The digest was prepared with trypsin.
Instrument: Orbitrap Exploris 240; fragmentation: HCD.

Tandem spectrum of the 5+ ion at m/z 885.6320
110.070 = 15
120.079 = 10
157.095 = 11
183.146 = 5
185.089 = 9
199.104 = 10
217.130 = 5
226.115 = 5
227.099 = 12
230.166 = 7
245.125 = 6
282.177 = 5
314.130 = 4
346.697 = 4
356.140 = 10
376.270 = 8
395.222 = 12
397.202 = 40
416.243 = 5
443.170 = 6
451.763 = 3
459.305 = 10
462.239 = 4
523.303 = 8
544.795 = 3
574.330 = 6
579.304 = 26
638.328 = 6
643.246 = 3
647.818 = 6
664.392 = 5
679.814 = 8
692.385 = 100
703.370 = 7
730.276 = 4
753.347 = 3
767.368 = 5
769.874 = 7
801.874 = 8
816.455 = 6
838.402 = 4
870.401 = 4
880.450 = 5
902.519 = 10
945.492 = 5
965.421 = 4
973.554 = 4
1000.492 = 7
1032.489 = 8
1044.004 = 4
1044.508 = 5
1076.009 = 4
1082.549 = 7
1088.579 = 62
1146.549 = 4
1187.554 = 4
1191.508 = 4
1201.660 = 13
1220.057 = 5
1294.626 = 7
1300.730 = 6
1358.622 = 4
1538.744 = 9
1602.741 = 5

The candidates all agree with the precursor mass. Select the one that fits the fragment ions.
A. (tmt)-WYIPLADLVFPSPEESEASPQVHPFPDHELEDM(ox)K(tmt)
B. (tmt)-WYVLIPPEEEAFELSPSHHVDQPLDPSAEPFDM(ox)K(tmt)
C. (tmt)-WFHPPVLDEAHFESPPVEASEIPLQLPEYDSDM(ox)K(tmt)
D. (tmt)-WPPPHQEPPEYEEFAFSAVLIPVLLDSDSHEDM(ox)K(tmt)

It is A, (tmt)-WYIPLADLVFPSPEESEASPQVHPFPDHELEDM(ox)K(tmt). Number of matched b and y ions: 22 for A, 6 for B, 4 for C and 6 for D.

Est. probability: 0.99
Identified fragments: imm(H) at 110.070, imm(F) at 120.079, int PS-CO at 157.095, int PS at 185.089, int PE-CO at 199.104, int FP-CO at 217.130, int PQ at 226.115, int PE at 227.099, intact tag at 230.166, int FP at 245.125, int PLA at 282.177, int SPE at 314.130, int PEE at 356.140, y1 at 376.270, int PLAD at 397.202, b1 at 416.243, int SPEE at 443.170, y2-CH4SO at 459.305, int PQVH at 462.239, y2 at 523.303, y3-CH4SO at 574.330, b2 at 579.304, y3 at 638.328, int PEESEA at 643.246, y9-CH4SO++ at 647.818, a3 at 664.392, y9++ at 679.814, b3 at 692.385, y4-CH4SO at 703.370, y10++ at 753.347, y4 at 767.368, y11-CH4SO++ at 769.874, y11++ at 801.874, y5-CH4SO at 816.455, y12-CH4SO++ at 838.402, y12++ at 870.401, y5 at 880.450, b5 at 902.519, y6-CH4SO at 945.492, b6 at 973.554, y15-CH4SO++ at 1000.492, y15++ at 1032.489, y16-CH4SO++ at 1044.004, y16-CH4SO++ isotope at 1044.508, y16++ at 1076.009, y7-CH4SO at 1082.549, b7 at 1088.579, y7 at 1146.549, b8 at 1201.660, y9-CH4SO at 1294.626, b9 at 1300.730, y9 at 1358.622, y11-CH4SO at 1538.744, y11 at 1602.741